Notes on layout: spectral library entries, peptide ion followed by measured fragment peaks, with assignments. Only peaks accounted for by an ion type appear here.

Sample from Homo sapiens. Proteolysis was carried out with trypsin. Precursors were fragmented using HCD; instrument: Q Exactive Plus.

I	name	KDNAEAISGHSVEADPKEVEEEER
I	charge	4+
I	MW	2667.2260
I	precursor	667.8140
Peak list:
[102.055 13] (imm. E)
[110.071 60] (imm. H)
[175.119 24] (y1)
[201.123 10] (internal-IS)
[226.120 11] (b2-H2O)
[226.155 43] (internal-PK)
[244.129 13] (b2)
[304.161 21] (y2)
[355.197 16] (internal-PKE)
[512.246 10] (b10^2)
[524.251 21] (y8^2)
[546.758 18] (b11-H2O^2)
[555.762 16] (b11^2)
[562.246 17] (y4)
[572.777 100] (y9^2)
[629.283 13] (b6)
[669.819 11] (b13^2)
[691.289 29] (y5)
[705.337 11] (b14^2)
[742.373 10] (b7)
[753.843 10] (b15-H2O^2)
[762.848 46] (b15^2)
[790.356 46] (y6)
[886.427 9] (b9)
[901.387 13] (y7-H2O)
[919.399 79] (y7)
[1047.496 13] (y8)
END
Reliability: 99%

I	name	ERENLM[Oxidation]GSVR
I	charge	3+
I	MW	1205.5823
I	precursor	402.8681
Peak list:
[102.055 24] (a1)
[112.087 9] (imm. R-NH3)
[158.092 11] (y1-NH3)
[175.119 50] (y1)
[274.187 13] (y2)
[361.220 12] (y3)
[381.535 23] (parent-CH4SO^3)
[418.240 100] (y4)
[512.210 9] (b4-NH3)
[529.235 70] (b4)
[565.276 19] (y5)
[614.324 29] (a5)
[642.319 34] (b5)
END
Reliability: 99%

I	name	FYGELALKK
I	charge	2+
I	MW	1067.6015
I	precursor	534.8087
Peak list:
[102.055 4] (imm. E)
[120.081 100] (imm. F)
[129.102 41] (y1-H2O)
[130.086 11] (y1-NH3)
[136.076 69] (imm. Y)
[147.113 19] (y1)
[242.186 7] (internal-LK)
[275.207 14] (y2)
[283.144 61] (a2)
[300.155 10] (internal-GEL)
[311.139 7] (b2)
[371.192 17] (internal-GELA)
[388.291 6] (y3)
[459.329 7] (y4)
[572.410 8] (y5)
[758.475 52] (y7)
[921.541 14] (y8)
END
Reliability: 99%

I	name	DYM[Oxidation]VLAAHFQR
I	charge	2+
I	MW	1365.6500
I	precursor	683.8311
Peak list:
[101.071 23] (imm. Q)
[110.072 64] (imm. H)
[120.081 95] (imm. F)
[136.076 51] (imm. Y)
[175.119 51] (y1)
[185.165 28] (internal-VL-CO)
[213.160 17] (internal-VL)
[251.102 36] (a2)
[279.098 18] (b2)
[362.134 22] (b3-CH4SO)
[426.133 68] (b3)
[433.215 14] (y3-NH3)
[450.248 15] (y3)
[587.309 31] (y4)
[658.343 41] (y5)
[729.379 84] (y6)
[842.463 100] (y7)
[941.533 51] (y8)
[1024.573 13] (y9-CH4SO)
END
Reliability: 99%